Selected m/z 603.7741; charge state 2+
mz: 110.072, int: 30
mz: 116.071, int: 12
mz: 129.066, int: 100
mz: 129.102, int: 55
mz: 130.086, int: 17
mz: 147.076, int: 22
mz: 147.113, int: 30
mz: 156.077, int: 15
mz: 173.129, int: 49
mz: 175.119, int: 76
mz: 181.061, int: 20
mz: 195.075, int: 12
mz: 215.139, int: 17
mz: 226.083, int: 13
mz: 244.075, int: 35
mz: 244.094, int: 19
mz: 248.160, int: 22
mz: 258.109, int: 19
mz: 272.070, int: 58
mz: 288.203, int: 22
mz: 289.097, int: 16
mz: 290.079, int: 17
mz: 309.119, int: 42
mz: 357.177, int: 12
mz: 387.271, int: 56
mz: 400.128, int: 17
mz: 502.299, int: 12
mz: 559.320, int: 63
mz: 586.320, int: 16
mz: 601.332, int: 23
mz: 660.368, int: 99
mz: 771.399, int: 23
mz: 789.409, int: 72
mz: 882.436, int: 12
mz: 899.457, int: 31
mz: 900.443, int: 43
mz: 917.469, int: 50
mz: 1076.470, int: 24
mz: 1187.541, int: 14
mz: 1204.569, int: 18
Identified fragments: 175.12 = y1, 288.20 = y2, 387.27 = y3, 502.30 = y4, 559.32 = y5, 660.37 = y6, 789.41 = y7, 917.47 = y8, 290.08 = b2, 771.40 = y7-H2O, 899.46 = y8-H2O, 900.44 = y8-NH3, 272.07 = b2-H2O, 400.13 = b3-H2O, 258.11 = int(QE), 289.10 = int(C[+57.0215]Q)
Best candidate: EC[+57.0215]QETGDVIR
Confidence: 0.99
Chemical formula: C47H79N15O20S; Monoisotopic mass: 1205.5347 Da; Share of listed intensity explained: 52%

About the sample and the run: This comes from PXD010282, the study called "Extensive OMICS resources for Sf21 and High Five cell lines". The study's record names Spodoptera frugiperda and Trichoplusia ni. Recorded for this sample: strain: Sf21; material: cells; extract: tryptic peptides, high pH reversed-phase prefractionated; method: MaxQuant Andromeda peak list, HCD FTMS. Enzyme used for proteolysis: trypsin. Charge deconvolution was applied to those fragments whose charge was readable.